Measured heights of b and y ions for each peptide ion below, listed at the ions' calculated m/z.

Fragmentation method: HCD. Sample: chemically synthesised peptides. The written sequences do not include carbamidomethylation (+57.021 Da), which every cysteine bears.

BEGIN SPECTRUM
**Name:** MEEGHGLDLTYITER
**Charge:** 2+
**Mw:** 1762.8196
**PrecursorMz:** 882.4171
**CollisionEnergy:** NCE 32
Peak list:
175.119, 2400 <y1>;
261.090, 1300 <b2>;
304.162, 500 <y2>;
390.133, 400 <b3>;
405.209, 1801 <y3>;
447.154, 200 <b4>;
518.293, 1000 <y4>;
584.213, 2400 <b5>;
641.235, 1600 <b6>;
659.344, 4600 <y11 2+>;
681.357, 1300 <y5>;
687.854, 1500 <y12 2+>;
752.376, 2000 <y13 2+>;
754.319, 1100 <b7>;
782.404, 2100 <y6>;
816.897, 900 <y14 2+>;
869.346, 1400 <b8>;
895.488, 3401 <y7>;
982.430, 400 <b9>;
1010.515, 3701 <y8>;
1083.478, 400 <b10>;
1123.599, 2300 <y9>;
1180.621, 10000 <y10>;
1246.541, 400 <b11>;
1317.680, 800 <y11>;
1359.625, 300 <b12>;
1374.701, 900 <y12>;
1503.744, 500 <y13>;
1589.715, 200 <b14>
END SPECTRUM

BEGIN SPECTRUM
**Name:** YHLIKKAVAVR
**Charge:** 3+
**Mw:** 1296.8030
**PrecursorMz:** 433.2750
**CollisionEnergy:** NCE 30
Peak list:
175.119, 3601 <y1>;
222.650, 100 <y4 2+>;
274.187, 600 <y2>;
301.130, 9102 <b2>;
322.216, 1600 <y6 2+>;
328.200, 300 <b5 2+>;
345.224, 4299 <y3>;
386.264, 2800 <y7 2+>;
392.247, 1300 <b6 2+>;
414.214, 3899 <b3>;
427.766, 900 <b7 2+>;
442.806, 1500 <y8 2+>;
444.293, 5498 <y4>;
477.300, 300 <b8 2+>;
499.348, 6699 <y9 2+>;
515.330, 10000 <y5>;
527.298, 800 <b4>;
567.877, 2900 <y10 2+>;
643.425, 3899 <y6>;
655.393, 100 <b5>;
771.520, 1801 <y7>;
884.604, 800 <y8>
END SPECTRUM

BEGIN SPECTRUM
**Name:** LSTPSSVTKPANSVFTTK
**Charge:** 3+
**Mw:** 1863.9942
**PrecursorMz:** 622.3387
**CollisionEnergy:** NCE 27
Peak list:
147.113, 139 <y1>;
201.123, 1111 <b2>;
248.160, 278 <y2>;
302.171, 139 <b3>;
349.208, 278 <y3>;
482.759, 695 <y9 2+>;
496.277, 417 <y4>;
546.806, 278 <y10 2+>;
573.288, 278 <b6>;
595.345, 139 <y5>;
597.330, 695 <y11 2+>;
646.864, 555 <y12 2+>;
682.377, 278 <y6>;
690.380, 1528 <y13 2+>;
733.896, 2222 <y14 2+>;
773.404, 417 <b8>;
782.422, 10000 <y15 2+>;
796.420, 278 <y7>;
832.946, 2639 <y16 2+>;
867.457, 417 <y8>;
876.462, 2500 <y17 2+>;
964.510, 1666 <y9>;
1092.605, 139 <y10>;
1193.652, 278 <y11>
END SPECTRUM

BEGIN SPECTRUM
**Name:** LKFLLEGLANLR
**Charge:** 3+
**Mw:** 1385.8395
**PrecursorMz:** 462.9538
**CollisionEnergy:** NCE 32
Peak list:
175.119, 1400 <y1>;
237.145, 100 <y4 2+>;
242.186, 500 <b2>;
288.203, 800 <y2>;
293.687, 200 <y5 2+>;
389.255, 700 <b3>;
402.246, 3301 <y3>;
473.283, 10000 <y4>;
502.339, 1100 <b4>;
586.367, 1100 <y5>;
615.423, 500 <b5>;
637.385, 300 <y11 2+>;
643.389, 4800 <y6>;
744.465, 100 <b6>;
772.431, 1400 <y7>;
801.487, 1100 <b7>;
885.515, 300 <y8>;
914.571, 200 <b8>;
998.599, 100 <y9>
END SPECTRUM

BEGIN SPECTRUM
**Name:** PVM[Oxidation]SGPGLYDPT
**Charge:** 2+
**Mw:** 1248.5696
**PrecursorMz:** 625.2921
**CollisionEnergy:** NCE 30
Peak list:
120.066, 400 <y1>;
197.128, 300 <b2>;
217.118, 10000 <y2>;
332.145, 1200 <y3>;
344.164, 1100 <b3>;
431.196, 400 <b4>;
488.217, 300 <b5>;
642.292, 600 <b7>;
755.376, 1100 <b8>;
918.439, 600 <b9>;
1033.466, 1700 <b10>
END SPECTRUM

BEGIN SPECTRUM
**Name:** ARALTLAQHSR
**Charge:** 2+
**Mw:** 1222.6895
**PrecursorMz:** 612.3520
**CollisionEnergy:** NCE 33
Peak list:
175.119, 10000 <y1>;
228.146, 2900 <b2>;
262.151, 2200 <y2>;
399.210, 1300 <y3>;
481.780, 2100 <b9 2+>;
525.296, 1899 <b10 2+>;
527.268, 2100 <y4>;
598.306, 2900 <y5>;
711.390, 3501 <y6>;
812.437, 4800 <y7>;
825.494, 4399 <b8>;
925.521, 1899 <y8>;
996.559, 8999 <y9>;
1049.585, 2400 <b10>
END SPECTRUM

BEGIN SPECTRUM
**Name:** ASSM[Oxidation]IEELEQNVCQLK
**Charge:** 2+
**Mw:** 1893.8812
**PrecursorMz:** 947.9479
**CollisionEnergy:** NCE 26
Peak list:
147.113, 2300 <y1>;
246.108, 300 <b3>;
260.197, 2700 <y2>;
388.255, 2100 <y3>;
393.144, 4299 <b4>;
506.228, 3301 <b5>;
548.286, 8398 <y4>;
635.271, 2500 <b6>;
647.354, 2500 <y5>;
751.880, 100 <y12 2+>;
761.397, 5200 <y6>;
764.313, 3101 <b7>;
825.397, 500 <y13 2+>;
868.913, 600 <y14 2+>;
877.397, 2800 <b8>;
889.456, 6401 <y7>;
912.429, 200 <y15 2+>;
1006.440, 1500 <b9>;
1018.499, 10000 <y8>;
1131.583, 6802 <y9>;
1134.498, 900 <b10>;
1248.541, 500 <b11>;
1260.625, 6099 <y10>;
1347.610, 1300 <b12>;
1389.668, 6499 <y11>;
1502.752, 1899 <y12>;
1507.640, 100 <b13>
END SPECTRUM